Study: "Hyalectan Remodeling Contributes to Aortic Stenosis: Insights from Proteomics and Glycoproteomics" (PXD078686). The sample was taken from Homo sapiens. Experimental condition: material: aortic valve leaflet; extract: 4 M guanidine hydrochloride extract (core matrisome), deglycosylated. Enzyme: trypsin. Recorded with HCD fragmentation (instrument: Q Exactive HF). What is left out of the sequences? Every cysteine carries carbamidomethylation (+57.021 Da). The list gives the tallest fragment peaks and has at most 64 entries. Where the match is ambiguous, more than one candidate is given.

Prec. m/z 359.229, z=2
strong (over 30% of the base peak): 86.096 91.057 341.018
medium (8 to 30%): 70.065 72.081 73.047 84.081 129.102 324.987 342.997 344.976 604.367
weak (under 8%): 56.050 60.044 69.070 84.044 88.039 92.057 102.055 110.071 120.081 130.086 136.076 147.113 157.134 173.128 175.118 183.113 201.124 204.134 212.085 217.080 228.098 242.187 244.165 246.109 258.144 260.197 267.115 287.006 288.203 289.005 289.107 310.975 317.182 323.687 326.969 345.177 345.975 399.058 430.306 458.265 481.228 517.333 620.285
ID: ISSAVLK (prob. 0.98)
Elemental formula: C32H60N8O10
Calculated monoisotopic mass: 716.4432 Da
Explained intensity: 44%
Source protein: NADH dehydrogenase [ubiquinone] 1 alpha subcomplex subunit 8 (NDUFA8, P51970)
Species: Homo sapiens
Measured neutral mass: 716.443 Da
Residues whose order the peaks leave open: A4-V5
Peak annotations: 60.044 -> S immonium; 72.081 -> V immonium; 84.081 -> K-NH3 immonium; 86.096 -> L/I immonium; 129.102 -> y1-H2O; 130.086 -> y1-NH3; 147.113 -> y1; 173.128 -> a2; 183.113 -> b2-H2O; 201.124 -> b2; 228.098 -> SSA-H2O internal; 242.187 -> y2-H2O; 246.109 -> SSA internal; 258.144 -> SAV internal; 260.197 -> y2; 345.177 -> SSAV internal; 430.306 -> y4; 458.265 -> b5; 517.333 -> y5; 604.367 -> y6